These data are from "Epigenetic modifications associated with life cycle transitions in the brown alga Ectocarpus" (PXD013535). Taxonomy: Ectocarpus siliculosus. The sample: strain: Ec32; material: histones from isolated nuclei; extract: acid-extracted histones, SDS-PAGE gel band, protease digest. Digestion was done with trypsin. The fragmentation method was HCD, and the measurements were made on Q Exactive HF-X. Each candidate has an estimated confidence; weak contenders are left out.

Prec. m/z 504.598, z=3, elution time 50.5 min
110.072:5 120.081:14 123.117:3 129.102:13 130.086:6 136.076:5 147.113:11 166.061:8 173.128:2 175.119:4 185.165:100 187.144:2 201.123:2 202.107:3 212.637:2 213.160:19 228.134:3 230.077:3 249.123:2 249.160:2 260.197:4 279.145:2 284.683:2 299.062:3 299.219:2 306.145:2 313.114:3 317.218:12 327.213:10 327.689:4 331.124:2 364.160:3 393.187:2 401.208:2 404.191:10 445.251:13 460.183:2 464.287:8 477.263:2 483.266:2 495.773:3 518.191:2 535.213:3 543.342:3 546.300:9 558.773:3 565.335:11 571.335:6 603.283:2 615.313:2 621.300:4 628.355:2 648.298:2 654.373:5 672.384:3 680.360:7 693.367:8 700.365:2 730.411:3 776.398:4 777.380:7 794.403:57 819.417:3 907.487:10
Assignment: RAVPFTM(ox)FTGGVGR (prob. 99%)
Chemical formula: C67H106N20O18S | Calculated mass: 1510.7715 Da | Matched intensity: 19% | Source protein: 60S ribosomal protein L17 (Esi_0263_0041, D7FU31) | Position in protein: 55-68 | Protein's organism: Ectocarpus siliculosus | Measured neutral mass: 1510.772 Da | Order not shown by the fragments: R1-V3, G10-G13
Interpreted peaks:
120.081  imm. F
175.119  y1+
212.637  b4++
299.219  a3+
327.213  b3+
327.689  b6-H2O++
401.208  b7-H2O++
445.251  y5+
483.266  precursor-CH4SO+++
543.342  a5+
546.300  y6+
571.335  b5+
654.373  b6-H2O+
672.384  b6+
693.367  y7+
819.417  b7+
Further peaks fit a co-eluting peptide: VINDTFGLK (2+, m/z 503.78): y1+ 147.113, b2+ 213.160, y2+ 260.197, y3+ 317.218, y4+ 464.287, y5+ 565.335, y6+ 680.360, y7+ 794.403, y8+ 907.487